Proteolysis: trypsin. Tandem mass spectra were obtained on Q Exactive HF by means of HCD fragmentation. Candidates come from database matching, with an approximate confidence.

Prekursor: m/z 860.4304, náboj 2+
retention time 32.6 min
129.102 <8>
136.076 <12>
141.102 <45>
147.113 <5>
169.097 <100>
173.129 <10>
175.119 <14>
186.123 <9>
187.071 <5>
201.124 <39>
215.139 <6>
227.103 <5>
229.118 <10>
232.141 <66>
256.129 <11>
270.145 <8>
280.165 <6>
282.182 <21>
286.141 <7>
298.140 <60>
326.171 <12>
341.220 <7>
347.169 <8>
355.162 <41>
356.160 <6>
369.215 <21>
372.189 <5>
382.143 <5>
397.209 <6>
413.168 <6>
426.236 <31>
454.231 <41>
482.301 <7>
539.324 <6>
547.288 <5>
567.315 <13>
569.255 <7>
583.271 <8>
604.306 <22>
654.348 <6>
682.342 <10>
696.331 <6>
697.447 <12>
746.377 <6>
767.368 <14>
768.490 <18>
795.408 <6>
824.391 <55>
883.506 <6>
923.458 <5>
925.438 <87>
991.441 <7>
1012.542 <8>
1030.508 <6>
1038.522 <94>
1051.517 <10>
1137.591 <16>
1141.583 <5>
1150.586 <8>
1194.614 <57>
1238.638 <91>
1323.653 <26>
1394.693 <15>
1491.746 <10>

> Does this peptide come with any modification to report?
No reportable modification.

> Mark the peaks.
175.119 (y1), 232.141 (y2), 347.169 (y3), 547.288 (y5), 604.306 (y6), 767.368 (y7), 824.391 (y8), 925.438 (y9), 1038.522 (y10), 1137.591 (y11), 1194.614 (y12), 1323.653 (y13), 1394.693 (y14), 1491.746 (y15), 746.377 (y15^2), 229.118 (b2), 326.171 (b3), 397.209 (b4), 583.271 (b6), 682.342 (b7), 201.124 (a2), 369.215 (a4), 654.348 (a7), 141.102 (int PA-28), 169.097 (int PA), 187.071 (int EG), 215.139 (int IT), 282.182 (int LPA), 286.141 (int EGV), 298.140 (int PAE), 355.162 (int PAEG), 454.231 (int PAEGV), 567.315 (int PAEGVI), 136.076 (Imm-Y)

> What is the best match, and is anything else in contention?
1. DLPAEGVITGYGTVDGR	99%

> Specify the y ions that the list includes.
y1, y2, y3, y5, y6, y7, y8, y9, y10, y11, y12, y13, y14 and y15.